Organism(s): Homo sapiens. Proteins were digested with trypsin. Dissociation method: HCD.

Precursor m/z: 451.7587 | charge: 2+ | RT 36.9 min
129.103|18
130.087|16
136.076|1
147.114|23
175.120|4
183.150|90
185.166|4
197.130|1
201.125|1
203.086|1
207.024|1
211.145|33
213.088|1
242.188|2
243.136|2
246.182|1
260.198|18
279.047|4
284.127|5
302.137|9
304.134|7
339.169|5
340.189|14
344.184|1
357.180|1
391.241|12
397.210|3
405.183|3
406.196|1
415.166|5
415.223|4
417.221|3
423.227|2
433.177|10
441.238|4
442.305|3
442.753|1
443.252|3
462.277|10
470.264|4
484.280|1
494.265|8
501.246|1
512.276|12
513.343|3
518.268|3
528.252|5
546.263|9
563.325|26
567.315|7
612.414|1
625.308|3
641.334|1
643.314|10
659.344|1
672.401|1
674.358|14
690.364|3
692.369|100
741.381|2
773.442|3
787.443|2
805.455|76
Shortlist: {"PLETAMLK": "99%"}
Calculated mass: 901.4943 Da | Precursor mass error: +9.5 ppm | Matched intensity: 86% | Protein's organism: Homo sapiens
Fragment matches: y1-H2O at 129.103; y1-NH3 at 130.087; y1 at 147.114; a2 at 183.150; int AM at 203.086; b2 at 211.145; y2-H2O at 242.188; int LE at 243.136; y2 at 260.198; int ETA-H2O at 284.127; int ETA at 302.137; int TAM at 304.134; b3 at 340.189; int LET at 344.184; y3 at 391.241; int LETA at 415.223; int TAML at 417.221; b4-H2O at 423.227; int ETAM at 433.177; b4 at 441.238; precursor-H2O 2+ at 442.753; y4 at 462.277; a5 at 484.280; b5-H2O at 494.265; b5 at 512.276; y5 at 563.325; b6-H2O at 625.308; b6 at 643.314; y6-H2O at 674.358; y6 at 692.369; y7-H2O at 787.443; y7 at 805.455